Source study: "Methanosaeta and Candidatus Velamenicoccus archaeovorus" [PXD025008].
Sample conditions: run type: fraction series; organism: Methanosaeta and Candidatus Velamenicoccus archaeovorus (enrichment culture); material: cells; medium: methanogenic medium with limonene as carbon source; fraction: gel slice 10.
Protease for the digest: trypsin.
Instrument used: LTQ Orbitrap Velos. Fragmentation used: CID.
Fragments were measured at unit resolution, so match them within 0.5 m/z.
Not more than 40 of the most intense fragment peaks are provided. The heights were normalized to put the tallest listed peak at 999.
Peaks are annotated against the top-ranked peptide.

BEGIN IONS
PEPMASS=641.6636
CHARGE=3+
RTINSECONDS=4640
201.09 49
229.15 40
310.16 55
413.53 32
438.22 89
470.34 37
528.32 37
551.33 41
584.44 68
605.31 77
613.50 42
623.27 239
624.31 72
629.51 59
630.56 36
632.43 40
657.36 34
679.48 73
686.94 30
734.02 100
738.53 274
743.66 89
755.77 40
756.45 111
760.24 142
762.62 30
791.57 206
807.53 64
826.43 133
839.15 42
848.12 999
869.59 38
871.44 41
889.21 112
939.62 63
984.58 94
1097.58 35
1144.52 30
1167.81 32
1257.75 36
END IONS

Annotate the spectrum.
310.16 = y2 +YK | 438.22 = y3 +Q | 551.33 = y4 +L | 679.48 = y5 +Q | 826.43 = y6 +M(+15.99) | 939.62 = y7 +L | 470.34 = y7++ | 584.44 = y9++ +DI | 734.02 = y12++ +EAV | 791.57 = y13++ +D | 848.12 = y14++ +I | 229.15 = b2 +DI | 657.36 = b6 | 756.45 = b7 +V | 871.44 = b8 +D | 984.58 = b9 +I | 1097.58 = b10 +L | 623.27 = b11++ +M(+15.99) | 686.94 = b12++ +Q | 743.66 = b13++ +L | 807.53 = b14++ +Q | 889.21 = b15++ +Y | 839.15 = y14-H2O++ | 738.53 = b7-H2O | 201.09 = a2

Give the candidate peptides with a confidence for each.
DIIDEAVDILM(+15.99)QLQYK
Certainty: firm
Competing matches: none in contention

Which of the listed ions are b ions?
b2, b6, b7, b8, b9, b10, b11, b12, b13, b14 and b15.

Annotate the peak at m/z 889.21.
m/z: 889.21 | Ion: b15++ | Description: the first 15 residues (DIIDEAVDILMQLQY), charge 2+

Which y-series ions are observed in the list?
y2, y3, y4, y5, y6, y7, y9, y12, y13 and y14.

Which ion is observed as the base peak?
m/z 848.12 corresponds to y14++, i.e. the last 14 residues (IDEAVDILMQLQYK), charge 2+.